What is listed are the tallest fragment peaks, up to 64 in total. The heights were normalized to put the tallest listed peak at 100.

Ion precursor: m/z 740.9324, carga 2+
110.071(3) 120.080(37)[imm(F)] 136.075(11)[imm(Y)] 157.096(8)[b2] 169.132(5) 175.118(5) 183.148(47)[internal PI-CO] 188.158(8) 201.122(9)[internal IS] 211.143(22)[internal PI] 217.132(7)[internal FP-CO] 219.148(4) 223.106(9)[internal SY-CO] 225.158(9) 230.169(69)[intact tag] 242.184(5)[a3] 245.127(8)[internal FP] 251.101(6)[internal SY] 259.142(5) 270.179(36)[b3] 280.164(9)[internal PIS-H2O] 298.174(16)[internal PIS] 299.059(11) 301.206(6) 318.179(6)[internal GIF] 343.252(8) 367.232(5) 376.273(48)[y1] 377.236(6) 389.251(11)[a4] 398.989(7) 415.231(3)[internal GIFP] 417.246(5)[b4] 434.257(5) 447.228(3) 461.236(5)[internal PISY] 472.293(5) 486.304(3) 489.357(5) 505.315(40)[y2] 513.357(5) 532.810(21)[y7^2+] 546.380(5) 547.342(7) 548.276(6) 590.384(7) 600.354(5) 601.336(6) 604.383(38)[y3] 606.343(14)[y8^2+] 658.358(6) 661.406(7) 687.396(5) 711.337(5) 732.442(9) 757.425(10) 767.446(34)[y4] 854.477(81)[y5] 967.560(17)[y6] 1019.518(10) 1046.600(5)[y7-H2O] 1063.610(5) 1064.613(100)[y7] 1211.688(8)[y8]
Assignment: VGIFPISYVEK[+229.1629] (prob. 0.99)
Mods: a TMT 6/10/11-plex tag on K11; Formula: C69[13C]4H114N13[15N]O18; Calculated mass: 1479.8540 Da; Precursor error: -2.5 ppm; Matched intensity: 78%; Backbone bonds with an ion: 9 of 10; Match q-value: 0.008; Measured neutral mass: 1479.850 Da; Order taken from the database: V1-G2

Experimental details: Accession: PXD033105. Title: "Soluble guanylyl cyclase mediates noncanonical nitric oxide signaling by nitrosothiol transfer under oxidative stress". Species in the dataset: Mus musculus and Rattus norvegicus. Proteins digested with trypsin, TMT 10-plex labelled, pooled, high-pH RP fractionated; biotinylated (formerly S-nitrosated) peptides enriched by avidin affinity; nano-LC C18 on Orbitrap, data-dependent CID MS/MS. The proteins had been digested by trypsin. Mass spectrometer: Q Exactive HF.